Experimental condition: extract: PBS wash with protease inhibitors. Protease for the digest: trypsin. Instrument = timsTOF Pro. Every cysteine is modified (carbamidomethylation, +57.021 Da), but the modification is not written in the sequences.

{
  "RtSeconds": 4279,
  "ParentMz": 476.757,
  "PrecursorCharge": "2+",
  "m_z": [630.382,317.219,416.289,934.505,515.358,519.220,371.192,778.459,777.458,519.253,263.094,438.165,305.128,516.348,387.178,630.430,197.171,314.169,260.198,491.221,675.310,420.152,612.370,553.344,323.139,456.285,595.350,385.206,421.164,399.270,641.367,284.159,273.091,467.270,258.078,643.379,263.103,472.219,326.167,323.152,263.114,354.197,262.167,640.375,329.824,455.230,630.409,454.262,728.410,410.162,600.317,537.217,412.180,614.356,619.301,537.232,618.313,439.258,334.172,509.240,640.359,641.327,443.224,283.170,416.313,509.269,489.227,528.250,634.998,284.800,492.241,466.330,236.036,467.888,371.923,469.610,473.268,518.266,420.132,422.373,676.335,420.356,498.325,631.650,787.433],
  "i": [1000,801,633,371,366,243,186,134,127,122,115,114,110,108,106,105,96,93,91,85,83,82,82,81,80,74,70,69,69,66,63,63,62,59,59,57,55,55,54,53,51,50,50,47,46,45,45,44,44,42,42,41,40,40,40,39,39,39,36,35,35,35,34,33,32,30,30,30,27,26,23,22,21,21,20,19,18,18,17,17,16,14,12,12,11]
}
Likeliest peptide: (fo)-FFDVVGLK, leaning, 80%
Measured neutral mass: 951.499 Da
What each peak is: {"y(6)": 630.382, "y(3)": 317.219, "y(4)": 416.289, "y(5)": 515.358, "b(4)-18": 519.220, "int DVVG": 371.192, "y(7)": 777.458, "b(3)": 438.165, "b(2)-18": 305.128, "y(2)": 260.198, "b(6)-18": 675.310, "b(3)-18": 420.152, "y(6)-18": 612.370, "b(2)": 323.139, "int FD": 263.103, "b(4)": 537.232, "a(4)": 509.240, "y(5)-17": 498.325}